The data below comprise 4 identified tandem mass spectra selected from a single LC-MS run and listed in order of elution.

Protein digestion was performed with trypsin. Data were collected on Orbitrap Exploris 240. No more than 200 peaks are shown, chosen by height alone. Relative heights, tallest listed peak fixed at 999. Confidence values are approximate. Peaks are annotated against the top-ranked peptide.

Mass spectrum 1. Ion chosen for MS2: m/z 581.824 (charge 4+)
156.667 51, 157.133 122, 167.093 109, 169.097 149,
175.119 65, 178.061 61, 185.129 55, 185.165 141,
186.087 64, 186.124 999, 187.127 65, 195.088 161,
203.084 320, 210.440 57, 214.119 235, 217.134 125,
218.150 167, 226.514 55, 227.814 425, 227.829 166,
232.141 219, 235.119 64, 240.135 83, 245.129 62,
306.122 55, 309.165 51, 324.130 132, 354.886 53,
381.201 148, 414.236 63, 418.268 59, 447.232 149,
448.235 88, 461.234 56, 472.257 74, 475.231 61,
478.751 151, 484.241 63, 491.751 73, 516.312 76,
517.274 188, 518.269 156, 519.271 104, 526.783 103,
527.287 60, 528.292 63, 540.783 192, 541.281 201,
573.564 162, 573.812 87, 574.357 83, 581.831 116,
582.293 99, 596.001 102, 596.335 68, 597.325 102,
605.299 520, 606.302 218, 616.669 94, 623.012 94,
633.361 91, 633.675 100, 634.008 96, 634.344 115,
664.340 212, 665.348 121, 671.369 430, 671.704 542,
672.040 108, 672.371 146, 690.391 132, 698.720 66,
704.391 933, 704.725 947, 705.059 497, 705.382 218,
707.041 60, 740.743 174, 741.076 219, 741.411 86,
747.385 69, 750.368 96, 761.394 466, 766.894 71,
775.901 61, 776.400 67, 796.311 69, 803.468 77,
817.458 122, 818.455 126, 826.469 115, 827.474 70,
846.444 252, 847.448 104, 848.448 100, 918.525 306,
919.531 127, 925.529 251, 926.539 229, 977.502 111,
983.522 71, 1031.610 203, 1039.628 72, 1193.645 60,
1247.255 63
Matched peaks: a2+ at 186.124; a2+ iso1 at 187.127; b2+ at 214.119; y2+ at 218.150; y4+ at 418.268; y10++ at 516.312; y6+ at 574.357; y12++ at 633.361; y18+++ at 633.675; y18+++ iso1 at 634.008; y18+++ iso2 at 634.344; y19+++ at 671.369; y19+++ iso1 at 671.704; y19+++ iso2 at 672.040; y19+++ iso3 at 672.371; y20+++ at 704.391; y20+++ iso1 at 704.725; y20+++ iso2 at 705.059; b15++ at 818.455; y9+ at 918.525; y9+ iso1 at 919.531; y10+ at 1031.610
Assignment: NVVIDRSFGAPHITKDGVTVAK - 90%
Share of listed intensity explained: 38%; Residues the ladder does not order: N1-V2, D5-A10, P11-H12, T14-K15, G17-V18, T19-V20, A21-K22

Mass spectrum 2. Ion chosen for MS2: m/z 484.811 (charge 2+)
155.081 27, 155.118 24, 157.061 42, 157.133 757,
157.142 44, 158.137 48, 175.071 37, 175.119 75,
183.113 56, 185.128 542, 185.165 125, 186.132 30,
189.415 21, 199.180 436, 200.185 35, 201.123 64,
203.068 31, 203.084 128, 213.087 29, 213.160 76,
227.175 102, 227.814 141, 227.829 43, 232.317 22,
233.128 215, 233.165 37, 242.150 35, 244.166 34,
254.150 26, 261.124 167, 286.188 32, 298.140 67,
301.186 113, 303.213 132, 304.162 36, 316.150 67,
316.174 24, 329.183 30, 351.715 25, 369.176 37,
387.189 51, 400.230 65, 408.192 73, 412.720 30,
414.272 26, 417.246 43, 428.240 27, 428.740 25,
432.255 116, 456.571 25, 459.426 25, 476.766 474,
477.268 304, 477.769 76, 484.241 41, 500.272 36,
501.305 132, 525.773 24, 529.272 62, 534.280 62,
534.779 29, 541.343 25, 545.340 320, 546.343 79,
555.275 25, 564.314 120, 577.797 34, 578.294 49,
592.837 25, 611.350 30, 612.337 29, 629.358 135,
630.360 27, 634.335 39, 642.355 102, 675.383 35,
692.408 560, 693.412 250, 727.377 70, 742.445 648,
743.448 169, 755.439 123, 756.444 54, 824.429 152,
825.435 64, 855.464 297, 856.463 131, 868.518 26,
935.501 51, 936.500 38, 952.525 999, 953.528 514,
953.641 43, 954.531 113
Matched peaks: a2+ at 199.180; a2+ iso1 at 200.185; b2+ at 227.175; y5-H2O++ at 242.150; y2+ at 244.166; y3+ at 301.186; y4+ at 414.272; y5+ at 501.305; y6-H2O+ at 611.350; y6-NH3+ at 612.337; y6+ at 629.358; y6+ iso1 at 630.360; y7+ at 742.445; y7+ iso1 at 743.448
Assignment: LILQSLGPK - 99%
Share of listed intensity explained: 18%; Residues the ladder does not order: P8-K9
Further peaks fit a co-eluting peptide: IALSDPYFIERK (3+), giving b2+ at 185.128; y2+ at 303.213; y3+ at 432.255; b5+ at 500.272; y4+ at 545.340; y5+ at 692.408; y7+ at 952.525

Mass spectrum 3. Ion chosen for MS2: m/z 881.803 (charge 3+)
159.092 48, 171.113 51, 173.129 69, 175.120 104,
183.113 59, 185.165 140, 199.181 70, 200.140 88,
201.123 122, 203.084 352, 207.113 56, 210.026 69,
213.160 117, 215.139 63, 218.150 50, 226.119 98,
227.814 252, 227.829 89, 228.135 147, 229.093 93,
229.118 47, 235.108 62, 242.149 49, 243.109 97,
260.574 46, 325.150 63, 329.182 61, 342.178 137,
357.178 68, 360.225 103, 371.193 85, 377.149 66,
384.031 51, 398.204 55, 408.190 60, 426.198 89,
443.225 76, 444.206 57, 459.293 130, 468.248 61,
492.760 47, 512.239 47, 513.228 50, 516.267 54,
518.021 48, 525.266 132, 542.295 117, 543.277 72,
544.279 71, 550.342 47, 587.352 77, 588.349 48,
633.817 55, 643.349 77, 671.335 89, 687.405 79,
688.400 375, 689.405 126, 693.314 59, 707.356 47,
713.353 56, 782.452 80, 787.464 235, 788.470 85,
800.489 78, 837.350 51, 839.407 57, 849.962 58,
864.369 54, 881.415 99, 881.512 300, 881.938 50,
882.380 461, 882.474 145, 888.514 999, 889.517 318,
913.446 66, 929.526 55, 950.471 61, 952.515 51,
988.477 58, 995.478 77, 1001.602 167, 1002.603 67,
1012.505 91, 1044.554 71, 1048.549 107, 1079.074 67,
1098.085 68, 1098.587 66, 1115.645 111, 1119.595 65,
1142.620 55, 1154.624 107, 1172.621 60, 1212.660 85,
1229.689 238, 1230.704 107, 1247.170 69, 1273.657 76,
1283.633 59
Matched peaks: a4+ at 329.182; internal VQN at 342.178; b4+ at 357.178; y3+ at 360.225; b5-H2O+ at 426.198; internal NQVT at 443.225; b5+ at 444.206; y4+ at 459.293; b6-H2O+ at 525.266; b6+ at 543.277; y5+ at 587.352; b7+ at 671.335; y6+ at 688.400; y6+ iso1 at 689.405; y7+ at 787.464; y7+ iso1 at 788.470; y8+ at 888.514; y8+ iso1 at 889.517; b9+ at 913.446; b10-NH3+ at 995.478; y9+ at 1001.602; y9+ iso1 at 1002.603; b10+ at 1012.505; y10+ at 1115.645; y22++ at 1172.621; y11-NH3+ at 1212.660; y11+ at 1229.689; b13-H2O+ at 1283.633
Assignment: ADIGSVQNQVTSTINNITVTQVNVK - 99%
Share of listed intensity explained: 40%; Residues the ladder does not order: A1-I3, N8-Q9, T11-I14, N23-K25

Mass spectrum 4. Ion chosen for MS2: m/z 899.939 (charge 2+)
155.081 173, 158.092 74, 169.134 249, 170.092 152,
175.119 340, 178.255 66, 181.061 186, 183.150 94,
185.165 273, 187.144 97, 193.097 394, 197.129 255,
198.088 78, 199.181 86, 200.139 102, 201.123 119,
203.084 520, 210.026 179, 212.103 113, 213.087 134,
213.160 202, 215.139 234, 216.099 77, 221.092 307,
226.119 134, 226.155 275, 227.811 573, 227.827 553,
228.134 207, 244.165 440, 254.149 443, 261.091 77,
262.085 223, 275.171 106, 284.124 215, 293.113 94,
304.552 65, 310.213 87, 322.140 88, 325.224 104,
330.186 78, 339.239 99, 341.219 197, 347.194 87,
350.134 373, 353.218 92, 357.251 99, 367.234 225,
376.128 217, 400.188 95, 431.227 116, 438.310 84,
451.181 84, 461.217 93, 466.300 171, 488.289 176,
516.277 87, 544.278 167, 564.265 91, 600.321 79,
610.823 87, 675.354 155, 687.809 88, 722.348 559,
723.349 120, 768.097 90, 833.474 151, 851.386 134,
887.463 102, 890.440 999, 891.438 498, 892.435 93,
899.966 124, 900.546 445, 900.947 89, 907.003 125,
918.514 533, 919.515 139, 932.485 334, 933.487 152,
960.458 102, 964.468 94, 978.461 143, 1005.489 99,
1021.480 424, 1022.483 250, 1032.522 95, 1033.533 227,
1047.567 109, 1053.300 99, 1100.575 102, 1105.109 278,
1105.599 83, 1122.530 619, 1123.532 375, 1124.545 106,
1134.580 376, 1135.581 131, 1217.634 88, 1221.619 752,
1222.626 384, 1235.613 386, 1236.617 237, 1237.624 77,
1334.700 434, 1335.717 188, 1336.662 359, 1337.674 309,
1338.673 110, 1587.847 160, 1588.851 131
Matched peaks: y1-NH3+ at 158.092; y1+ at 175.119; a2+ at 193.097; b2-H2O+ at 203.084; b2+ at 221.092; a3+ at 322.140; b3+ at 350.134; b5+ at 564.265; y6+ at 722.348; y6+ iso1 at 723.349; y8+ at 890.440; y8+ iso1 at 891.438; y8+ iso2 at 892.435; y9+ at 1021.480; y9+ iso1 at 1022.483; y10+ at 1122.530; y10+ iso1 at 1123.532; y10+ iso2 at 1124.545; y11+ at 1235.613; y11+ iso1 at 1236.617; y11+ iso2 at 1237.624; y12+ at 1336.662; y12+ iso1 at 1337.674; y12+ iso2 at 1338.673
Assignment: GYEITLTMPASMSLER - 99%
Share of listed intensity explained: 33%; Residues the ladder does not order: G1-Y2, P9-A10, S11-E15
Further peaks fit a co-eluting peptide: IVGPVLSSEPYGIMLPK (2+), giving b2+ at 213.160; y2+ at 244.165; y3+ at 357.251; b4+ at 367.234; b5+ at 466.300; y4+ at 488.289; y8+ at 918.514; y10+ at 1134.580; y11+ at 1221.619; y12+ at 1334.700; y15+ at 1587.847